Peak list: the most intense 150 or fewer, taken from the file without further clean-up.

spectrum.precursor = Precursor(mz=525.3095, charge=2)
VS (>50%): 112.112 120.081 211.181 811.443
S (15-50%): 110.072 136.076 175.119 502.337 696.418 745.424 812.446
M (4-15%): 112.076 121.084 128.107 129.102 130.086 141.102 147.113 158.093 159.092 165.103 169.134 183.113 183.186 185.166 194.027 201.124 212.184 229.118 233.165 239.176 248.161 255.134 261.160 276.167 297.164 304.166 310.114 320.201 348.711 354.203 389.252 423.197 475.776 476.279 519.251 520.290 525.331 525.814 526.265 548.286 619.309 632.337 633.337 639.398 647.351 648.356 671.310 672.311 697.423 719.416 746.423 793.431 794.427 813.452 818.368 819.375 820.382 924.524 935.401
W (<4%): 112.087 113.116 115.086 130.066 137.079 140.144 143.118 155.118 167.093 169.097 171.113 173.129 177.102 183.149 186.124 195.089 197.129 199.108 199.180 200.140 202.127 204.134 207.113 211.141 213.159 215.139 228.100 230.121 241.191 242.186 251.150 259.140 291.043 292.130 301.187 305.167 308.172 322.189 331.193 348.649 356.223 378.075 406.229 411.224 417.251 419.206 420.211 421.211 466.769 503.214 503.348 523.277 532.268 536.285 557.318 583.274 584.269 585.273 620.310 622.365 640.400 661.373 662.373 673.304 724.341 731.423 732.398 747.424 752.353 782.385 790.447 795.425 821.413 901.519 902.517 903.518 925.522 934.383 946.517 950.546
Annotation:
- imm(H), 110.072
- imm(R-NH3), 112.087
- y1-NH3, 158.093
- internal GH-CO, 167.093
- y1, 175.119
- internal GH, 195.089
- internal LT-H2O, 197.129
- internal LD-CO, 201.124
- a2, 211.181
- a2 isotope, 212.184
- internal LT, 215.139
- internal LD, 229.118
- b2, 239.176
- internal HL, 251.150
- y2-NH3, 259.140
- y2, 276.167
- internal GHL, 308.172
- internal DGH, 310.114
- y5^2, 320.201
- b6^2, 331.193
- y6^2, 348.711
- b3, 354.203
- y3, 389.252
- y7^2, 406.229
- b4, 411.224
- internal LDGH, 423.197
- y4, 502.337
- a5, 520.290
- b5, 548.286
- y5-NH3, 622.365
- y5, 639.398
- y5 isotope, 640.400
- b6, 661.373
- b6 isotope, 662.373
- y6, 696.418
- y6 isotope, 697.423
- y7-H2O, 793.431
- y7-NH3, 794.427
- y7-NH3 isotope, 795.425
- y7, 811.443
- y7 isotope, 812.446
- y7 2nd isotope, 813.452
- y8, 924.524
- y8 isotope, 925.522
Peptide call: (+26.02)-VLDGHLLTR
Chance of being right: 0.40

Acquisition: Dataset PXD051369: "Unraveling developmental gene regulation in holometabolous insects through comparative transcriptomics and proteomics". Biological source: Bombyx mori. Recorded for this sample: material: whole animal; time: egg, freshly laid (white); stage: egg. Protease for the digest: trypsin. Fragmentation was carried out by HCD, with Orbitrap Exploris 480 as the instrument.